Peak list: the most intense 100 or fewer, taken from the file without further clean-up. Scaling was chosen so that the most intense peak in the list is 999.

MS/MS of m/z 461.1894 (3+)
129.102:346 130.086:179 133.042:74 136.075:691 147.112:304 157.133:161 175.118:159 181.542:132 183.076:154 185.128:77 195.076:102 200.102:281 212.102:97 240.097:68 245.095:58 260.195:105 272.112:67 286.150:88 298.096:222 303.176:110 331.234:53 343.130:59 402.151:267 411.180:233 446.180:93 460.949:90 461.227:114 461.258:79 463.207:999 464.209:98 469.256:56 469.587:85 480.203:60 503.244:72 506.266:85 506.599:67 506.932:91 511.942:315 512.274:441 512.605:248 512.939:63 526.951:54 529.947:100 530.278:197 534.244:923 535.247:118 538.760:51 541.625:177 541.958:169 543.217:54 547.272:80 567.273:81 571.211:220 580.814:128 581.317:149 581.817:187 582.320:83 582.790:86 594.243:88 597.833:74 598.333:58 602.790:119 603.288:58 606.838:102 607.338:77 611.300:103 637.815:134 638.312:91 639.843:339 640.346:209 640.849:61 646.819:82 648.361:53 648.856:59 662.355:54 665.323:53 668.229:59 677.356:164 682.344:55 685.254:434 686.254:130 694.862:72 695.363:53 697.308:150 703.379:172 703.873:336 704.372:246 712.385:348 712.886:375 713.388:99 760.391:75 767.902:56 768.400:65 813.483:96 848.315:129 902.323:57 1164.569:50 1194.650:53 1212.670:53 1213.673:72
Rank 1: C[+57.0215]HLC[+57.0215]NYAC[+57.0215]QR
ID confidence: 99%
Molecular formula: C54H84N20O17S3
Monoisotopic mass: 1380.5485 Da
Matched intensity: 34%
Cleavages seen: 8 of 9
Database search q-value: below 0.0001
From protein: Zinc finger protein Aiolos (IKZF3, Q9UKT9)
Residues: 176-185
Protein's organism: Homo sapiens
Observed mass: 1380.546 Da
Order taken from the database: C1-H2
Fragment assignments:
m/z 133.042: a1
m/z 136.075: immonium Y
m/z 175.118: y1
m/z 286.150: y2-NH3
m/z 298.096: b2
m/z 303.176: y2
m/z 343.130: b5++
m/z 411.180: b3
m/z 446.180: y3-NH3
m/z 463.207: y3
m/z 464.209: y3 13C
m/z 534.244: y4
m/z 535.247: y4 13C
m/z 543.217: a4
m/z 571.211: b4
m/z 668.229: b5-NH3
m/z 685.254: b5
m/z 686.254: b5 13C
m/z 697.308: y5
m/z 848.315: b6
m/z 902.323: b7-NH3

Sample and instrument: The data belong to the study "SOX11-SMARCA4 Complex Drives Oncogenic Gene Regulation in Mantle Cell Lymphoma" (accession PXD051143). Species: Homo sapiens. Sample conditions: strain: JVM2; material: nuclear protein extract; genotype: BioID2-SOX11 fusion; treatment: doxycycline 0.1 ug/mL and biotin 50 uM; time: 24 h; extract: streptavidin pull-down of biotinylated proteins. Protease used: trypsin. Acquired on Orbitrap Fusion Lumos with HCD.